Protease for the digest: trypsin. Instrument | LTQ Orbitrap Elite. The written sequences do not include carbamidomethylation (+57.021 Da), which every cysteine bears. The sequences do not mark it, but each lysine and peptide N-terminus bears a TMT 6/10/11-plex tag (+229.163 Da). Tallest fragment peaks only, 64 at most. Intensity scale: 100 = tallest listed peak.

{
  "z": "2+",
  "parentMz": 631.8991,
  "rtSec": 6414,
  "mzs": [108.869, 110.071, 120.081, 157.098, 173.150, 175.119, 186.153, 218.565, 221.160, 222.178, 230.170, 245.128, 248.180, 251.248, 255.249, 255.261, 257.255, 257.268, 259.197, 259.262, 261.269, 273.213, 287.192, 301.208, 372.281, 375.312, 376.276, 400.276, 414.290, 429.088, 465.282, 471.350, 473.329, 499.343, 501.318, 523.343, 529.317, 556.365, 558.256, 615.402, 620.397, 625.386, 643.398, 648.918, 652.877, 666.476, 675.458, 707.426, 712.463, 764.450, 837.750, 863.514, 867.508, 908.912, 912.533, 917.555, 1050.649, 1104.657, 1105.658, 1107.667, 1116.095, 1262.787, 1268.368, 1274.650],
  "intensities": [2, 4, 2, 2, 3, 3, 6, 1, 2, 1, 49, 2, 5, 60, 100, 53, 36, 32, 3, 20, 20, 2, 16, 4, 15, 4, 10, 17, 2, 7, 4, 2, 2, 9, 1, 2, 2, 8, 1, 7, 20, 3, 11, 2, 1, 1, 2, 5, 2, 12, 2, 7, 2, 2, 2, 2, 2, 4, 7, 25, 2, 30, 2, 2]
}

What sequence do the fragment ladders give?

Precursor record: m/z 631.8991 | charge 2+ | neutral mass 1261.784 Da.

Here is the y series, read from the C-terminus and starting from water plus a proton (19.018):
y1 376.276: +357.258 = K(+229.16)
y2 523.343: +147.067 = F
y3 620.397: +97.054 = P
y4 707.426: +87.029 = S
y5 764.450: +57.024 = G
y6 863.514: +99.064 = V
End of the y ladder to MH+: 399.28 = a gap that fits A + V, or G + L/I, after taking off the terminal +229.16 (order open)

From the N-terminus, the b series, with one proton (1.007) as its origin:
b1 287.192: +286.185 = G with the terminal +229.16
b2 400.276: +113.084 = L/I
b3 499.343: +99.067 = V
b4 556.365: +57.022 = G
b5 643.398: +87.033 = S
MH+ minus water minus the last b ion: 601.38 = residues not identified by this step

The match is the peptide GIVGSPFK. Its calculated mass is 1261.780 Da. Caveat: nothing in these steps tells L from I.

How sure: 99%
Peaks accounted for: [(376.276, "y1"), (523.343, "y2"), (620.397, "y3"), (707.426, "y4"), (764.450, "y5"), (863.514, "y6"), (287.192, "b1"), (400.276, "b2"), (499.343, "b3"), (556.365, "b4"), (643.398, "b5"), (625.386, "b5-H2O"), (259.197, "a1"), (372.281, "a2"), (471.350, "a3"), (615.402, "a5"), (1262.787, "precursor"), (120.081, "imm(F)"), (230.170, "cleaved tag")]